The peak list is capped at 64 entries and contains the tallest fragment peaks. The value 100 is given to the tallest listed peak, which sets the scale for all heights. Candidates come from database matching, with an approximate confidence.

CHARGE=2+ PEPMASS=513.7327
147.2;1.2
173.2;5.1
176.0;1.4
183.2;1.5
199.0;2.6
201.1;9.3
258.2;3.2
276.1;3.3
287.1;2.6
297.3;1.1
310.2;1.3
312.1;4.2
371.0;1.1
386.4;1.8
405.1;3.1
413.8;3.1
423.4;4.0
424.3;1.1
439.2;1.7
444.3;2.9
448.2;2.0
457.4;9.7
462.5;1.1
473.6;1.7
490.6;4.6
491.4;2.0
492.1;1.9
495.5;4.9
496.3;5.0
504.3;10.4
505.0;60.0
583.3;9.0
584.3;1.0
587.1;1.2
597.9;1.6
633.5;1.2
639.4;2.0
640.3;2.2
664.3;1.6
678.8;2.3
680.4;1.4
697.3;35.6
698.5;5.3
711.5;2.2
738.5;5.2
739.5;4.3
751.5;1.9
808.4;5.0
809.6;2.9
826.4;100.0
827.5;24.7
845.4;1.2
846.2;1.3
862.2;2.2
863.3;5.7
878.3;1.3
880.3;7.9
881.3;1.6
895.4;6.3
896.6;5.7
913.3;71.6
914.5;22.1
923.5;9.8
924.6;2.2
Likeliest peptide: ISENC[+57.0215]FEK
Estimated probability: 99%
Calculated monoisotopic mass: 1025.4488 Da
Precursor mass error: +2.0 ppm
Explained intensity: 80%
Cleavages seen: 7 of 7
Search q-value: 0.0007
Taxon: Saccharomyces cerevisiae
Assigned peaks:
ion	m/z
y2	276.1
y3	423.4
y4	583.3
y5	697.3
y6	826.4
y6++	413.8
y7	913.3
y7++	457.4
b2	201.1
b4	444.3
b7	880.3
y2-H2O	258.2
y6-H2O	808.4
y7-H2O	895.4
b3-H2O	312.1
b7-NH3	863.3
a2	173.2
precursor-H2O++	505.0
y3 M+1	424.3
y4 M+1	584.3
y5 M+1	698.5
y6-H2O M+1	809.6
y6 M+1	827.5
b7 M+1	881.3
y7 M+1	914.5

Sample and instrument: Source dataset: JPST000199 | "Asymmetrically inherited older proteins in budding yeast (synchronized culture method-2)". Material from Saccharomyces cerevisiae was analysed. The study seeks yeast proteins whose older copies are preferentially retained by mother cells at division, which may contribute to replicative aging. Virgin G1 cells were grown through one synchronized cycle while newly synthesized proteins were labelled with stable-isotope amino acids; mother and daughter cells were then separated and their proteomes analysed in three datasets, each fractionated. Enzyme used for proteolysis: trypsin. The instrument used was LTQ Orbitrap. Fragment tolerance: 0.5 m/z.